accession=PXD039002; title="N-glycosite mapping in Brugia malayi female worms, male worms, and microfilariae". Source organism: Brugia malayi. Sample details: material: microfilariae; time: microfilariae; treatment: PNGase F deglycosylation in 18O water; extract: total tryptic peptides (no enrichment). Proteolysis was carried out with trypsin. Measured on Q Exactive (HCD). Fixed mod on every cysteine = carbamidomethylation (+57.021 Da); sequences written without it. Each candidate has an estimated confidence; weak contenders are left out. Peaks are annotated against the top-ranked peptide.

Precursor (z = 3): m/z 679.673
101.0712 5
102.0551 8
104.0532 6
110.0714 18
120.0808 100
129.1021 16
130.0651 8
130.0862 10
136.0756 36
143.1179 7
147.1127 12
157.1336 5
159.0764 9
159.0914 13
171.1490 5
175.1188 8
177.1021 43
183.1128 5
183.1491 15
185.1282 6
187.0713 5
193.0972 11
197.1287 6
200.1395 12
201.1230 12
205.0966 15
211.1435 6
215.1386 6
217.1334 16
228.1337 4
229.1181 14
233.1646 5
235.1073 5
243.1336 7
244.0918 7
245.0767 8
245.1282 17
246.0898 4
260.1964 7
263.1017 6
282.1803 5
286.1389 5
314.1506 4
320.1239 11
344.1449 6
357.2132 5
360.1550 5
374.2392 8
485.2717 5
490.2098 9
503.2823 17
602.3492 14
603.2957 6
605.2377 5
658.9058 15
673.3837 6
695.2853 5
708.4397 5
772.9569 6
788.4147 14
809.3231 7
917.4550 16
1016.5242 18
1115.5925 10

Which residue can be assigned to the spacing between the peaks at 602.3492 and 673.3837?
The gap comes to 71.0345. The residue that fits is alanine (A), residue mass 71.0371.

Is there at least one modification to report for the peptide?
None.

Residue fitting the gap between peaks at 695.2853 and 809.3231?
The gap equals 114.0378 and corresponds to asparagine (N), which has a residue mass of 114.0429.

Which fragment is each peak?
102.0551 is E immonium; 104.0532 is M immonium; 120.0808 is F immonium; 129.1021 is y_1-H2O; 130.0862 is y_1-NH3; 147.1127 is y_1; 159.0764 is internal-DA-CO; 177.1021 is a_2; 187.0713 is internal-DA; 200.1395 is internal-NI-CO; 201.1230 is internal-VE-CO; 205.0966 is b_2; 217.1334 is internal-PF-CO; 228.1337 is internal-NI; 229.1181 is internal-VE; 235.1073 is internal-FD-CO; 244.0918 is internal-EN; 245.0767 is internal-ED; 245.1282 is internal-PF; 246.0898 is internal-MN; 260.1964 is y_2; 263.1017 is internal-FD; 286.1389 is internal-DAV; 320.1239 is b_3; 344.1449 is internal-VED; 357.2132 is y_3-NH3; 360.1550 is internal-FDP; 374.2392 is y_3; 485.2717 is y_4-H2O; 490.2098 is internal-PFMN; 503.2823 is y_4; 602.3492 is y_5; 603.2957 is internal-PFMNI; 673.3837 is y_6; 695.2853 is b_6; 788.4147 is y_7; 809.3231 is b_7; 917.4550 is y_8; 1016.5242 is y_9; 1115.5925 is y_10

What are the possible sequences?
  GFDPFMNIVVEDAVENLK - confident

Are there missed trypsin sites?
No.

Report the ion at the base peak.
The peak at m/z 120.0808 is F immonium: the immonium ion of phenylalanine.

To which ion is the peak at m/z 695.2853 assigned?
The ion at m/z 695.2853 is b_6, corresponding to the first 6 residues (GFDPFM), charge 1+.

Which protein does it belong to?
Small nuclear ribonucleoprotein G (bma-snr-7, A0A0I9N7Z1), residues 33 to 50.